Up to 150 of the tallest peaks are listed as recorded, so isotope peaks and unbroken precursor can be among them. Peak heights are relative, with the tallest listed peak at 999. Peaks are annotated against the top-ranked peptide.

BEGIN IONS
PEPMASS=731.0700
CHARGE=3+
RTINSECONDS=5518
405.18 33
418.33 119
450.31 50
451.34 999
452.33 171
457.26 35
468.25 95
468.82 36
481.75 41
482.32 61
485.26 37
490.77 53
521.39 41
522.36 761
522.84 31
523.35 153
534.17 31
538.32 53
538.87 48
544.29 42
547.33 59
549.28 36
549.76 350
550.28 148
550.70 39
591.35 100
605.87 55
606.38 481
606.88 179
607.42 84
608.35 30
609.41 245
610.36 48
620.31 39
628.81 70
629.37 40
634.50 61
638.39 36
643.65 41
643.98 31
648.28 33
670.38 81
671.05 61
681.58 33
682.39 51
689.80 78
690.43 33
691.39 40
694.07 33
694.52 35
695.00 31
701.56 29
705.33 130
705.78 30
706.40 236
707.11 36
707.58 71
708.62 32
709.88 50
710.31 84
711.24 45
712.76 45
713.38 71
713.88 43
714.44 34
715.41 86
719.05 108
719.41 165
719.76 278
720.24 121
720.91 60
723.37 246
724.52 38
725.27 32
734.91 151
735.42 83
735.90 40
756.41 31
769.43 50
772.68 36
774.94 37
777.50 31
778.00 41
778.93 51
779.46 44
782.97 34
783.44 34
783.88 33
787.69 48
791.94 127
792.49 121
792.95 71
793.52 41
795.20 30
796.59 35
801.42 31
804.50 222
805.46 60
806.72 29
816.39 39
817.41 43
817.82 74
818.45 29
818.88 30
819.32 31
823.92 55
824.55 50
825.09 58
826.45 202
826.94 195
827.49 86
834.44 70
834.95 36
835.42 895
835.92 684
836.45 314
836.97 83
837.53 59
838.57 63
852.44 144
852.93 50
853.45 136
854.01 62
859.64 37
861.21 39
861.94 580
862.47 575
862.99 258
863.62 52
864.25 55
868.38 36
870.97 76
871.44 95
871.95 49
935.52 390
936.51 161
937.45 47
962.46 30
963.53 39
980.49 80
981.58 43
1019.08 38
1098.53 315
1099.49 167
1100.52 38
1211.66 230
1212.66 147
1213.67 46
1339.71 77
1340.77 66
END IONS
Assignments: y1 (451.34), b12(2+) (835.42), y2 (522.36), b13-18(2+) (861.94), a3 or b8(2+) (606.38), b6 (935.52), b7(2+) (549.76), b7 (1098.53), y4 (723.37), y3 (609.41), y4-17 (706.40), b8 (1211.66), b5 (804.50), b12-18(2+) (826.45), y1+i (452.33), b7+i (1099.49), b6+i (936.51), b10(2+) (734.91), b8+i (1212.66), y5 (852.44), y4-18 (705.33), b11(2+) (791.94), b1 (418.33), y3-18 (591.35), b13(2+) (871.44), b9(2+) (670.38), y6 (980.49), b9 (1339.71), b9+i (1340.77), b5+i (805.46), y3+i (610.36), y6+i (981.58), b4 (691.39), y4+i (724.52)
Match: [+304.2071]-ISEGLMYLQENSAK[+304.2071] (confidence 99%)
Theoretical neutral mass: 2190.1852 Da; Precursor mass error: +1.4 ppm; Explained intensity: 50%; Cleavages seen: 11 of 13; Source protein: Glypican 2 (GPC2, A0A5F7ZVR8)

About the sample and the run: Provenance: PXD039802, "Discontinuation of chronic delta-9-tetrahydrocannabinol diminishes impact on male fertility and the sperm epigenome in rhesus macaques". The sample under study is from Macaca mulatta. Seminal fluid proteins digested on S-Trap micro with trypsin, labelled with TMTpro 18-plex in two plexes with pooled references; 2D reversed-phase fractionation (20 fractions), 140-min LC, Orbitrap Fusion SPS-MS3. Conditions of this sample: run type: fraction series; material: seminal fluid; mixed conditions: pre-THC, moderate THC, heavy THC and post-discontinuation samples plus pooled reference. Proteolysis: trypsin. For these measurements the instrument was Orbitrap Fusion. Fragment masses are of low resolution, good to about 0.5 m/z.